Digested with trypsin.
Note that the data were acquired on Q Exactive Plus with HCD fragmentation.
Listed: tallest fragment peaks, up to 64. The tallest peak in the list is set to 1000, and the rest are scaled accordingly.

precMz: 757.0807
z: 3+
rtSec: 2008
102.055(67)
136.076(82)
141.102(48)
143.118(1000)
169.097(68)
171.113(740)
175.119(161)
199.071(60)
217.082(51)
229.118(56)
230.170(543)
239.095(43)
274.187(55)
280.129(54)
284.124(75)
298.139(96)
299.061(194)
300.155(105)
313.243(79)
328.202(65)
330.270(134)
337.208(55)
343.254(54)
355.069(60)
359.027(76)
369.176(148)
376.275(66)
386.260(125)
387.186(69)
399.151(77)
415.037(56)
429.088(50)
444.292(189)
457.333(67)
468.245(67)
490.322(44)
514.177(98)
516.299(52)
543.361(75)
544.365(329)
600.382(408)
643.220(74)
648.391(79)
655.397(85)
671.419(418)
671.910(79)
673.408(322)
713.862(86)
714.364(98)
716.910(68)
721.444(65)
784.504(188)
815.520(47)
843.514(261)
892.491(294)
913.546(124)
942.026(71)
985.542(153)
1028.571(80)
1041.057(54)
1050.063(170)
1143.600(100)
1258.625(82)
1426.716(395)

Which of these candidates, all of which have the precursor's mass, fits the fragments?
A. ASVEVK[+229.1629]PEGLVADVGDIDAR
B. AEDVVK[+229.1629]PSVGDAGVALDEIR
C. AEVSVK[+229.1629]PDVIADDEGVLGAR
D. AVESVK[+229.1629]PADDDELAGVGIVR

D
b and y ions with a match: 8 for A, 1 for B, 9 for C and 21 for D.

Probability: 0.99
Peak labels:
  143.118 a2
  171.113 b2
  230.170 whole tag
  671.419 y7
  600.382 y6
  1426.716 y14
  544.365 internal-SVK[+229.1629]
  673.408 internal-ESVK[+229.1629]
  892.491 y15^2
  843.514 b6
  444.292 y4
  784.504 y8
  1050.063 y18^2
  175.119 y1
  985.542 y17^2
  369.176 b4-H2O
  913.546 y9
  300.155 b3
  1143.600 y11
  714.364 y14^2+i
  514.177 internal-PADDD
  713.862 y14^2
  1258.625 y12
  1028.571 y10
  399.151 internal-PADD
  284.124 internal-PAD
  543.361 y5
  643.220 internal-PADDDE
  942.026 y16^2
  387.186 b4
  169.097 internal-PA
  457.333 internal-VK[+229.1629]
  468.245 b5-H2O
  102.055 imm. E
  199.071 internal-ES-H2O
  229.118 internal-VE
  274.187 y2
  1041.057 y18-H2O^2
  217.082 internal-ES
  141.102 internal-PA-CO
  815.520 a6